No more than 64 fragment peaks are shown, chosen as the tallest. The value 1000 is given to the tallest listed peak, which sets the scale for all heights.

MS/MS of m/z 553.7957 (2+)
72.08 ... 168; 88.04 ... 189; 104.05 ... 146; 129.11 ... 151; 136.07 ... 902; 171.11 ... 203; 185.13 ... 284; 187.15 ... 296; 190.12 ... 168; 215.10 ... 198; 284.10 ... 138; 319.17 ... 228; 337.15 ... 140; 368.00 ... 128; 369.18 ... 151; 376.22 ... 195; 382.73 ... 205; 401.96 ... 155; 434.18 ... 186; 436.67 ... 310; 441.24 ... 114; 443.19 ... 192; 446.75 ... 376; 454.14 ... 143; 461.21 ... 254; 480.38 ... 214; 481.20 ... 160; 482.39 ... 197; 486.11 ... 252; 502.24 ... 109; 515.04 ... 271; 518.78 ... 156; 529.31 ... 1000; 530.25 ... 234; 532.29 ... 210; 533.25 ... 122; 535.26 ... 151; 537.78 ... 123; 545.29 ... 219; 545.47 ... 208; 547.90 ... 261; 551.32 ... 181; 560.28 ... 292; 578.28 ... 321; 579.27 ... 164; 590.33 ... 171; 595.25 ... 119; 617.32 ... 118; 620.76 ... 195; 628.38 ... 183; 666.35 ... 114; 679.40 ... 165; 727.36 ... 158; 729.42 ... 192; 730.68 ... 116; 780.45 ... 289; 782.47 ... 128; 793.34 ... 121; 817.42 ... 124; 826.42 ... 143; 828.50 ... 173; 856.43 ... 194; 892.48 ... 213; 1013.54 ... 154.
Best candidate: VDYTVPSIGR
Estimated confidence: probable
Chemical formula: C49H79N13O16; Precursor error: +0.1 ppm; Intensity explained: 32%; Backbone bonds with an ion: 4 of 9
Ions assigned: imm(V) 72.08, imm(Y) 136.07, b(2) 215.10, y(8) 2+ 446.75, b(4)-H2O 461.21, y(5) 529.31, prec-NH3 2+ 545.29, b(5)-H2O 560.28, b(5) 578.28, y(6) 628.38, y(7) 729.42, y(8) 892.48

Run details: Sample source (organism): Morus alba. Conditions of this sample: material: suspension culture cells; extract: total protein, phenol extraction, tryptic digest; treatment: control (unelicited); time: 24 h. Enzymatic digestion was performed using trypsin. Measured on 6550 iFunnel Q-TOF LC/MS (CID).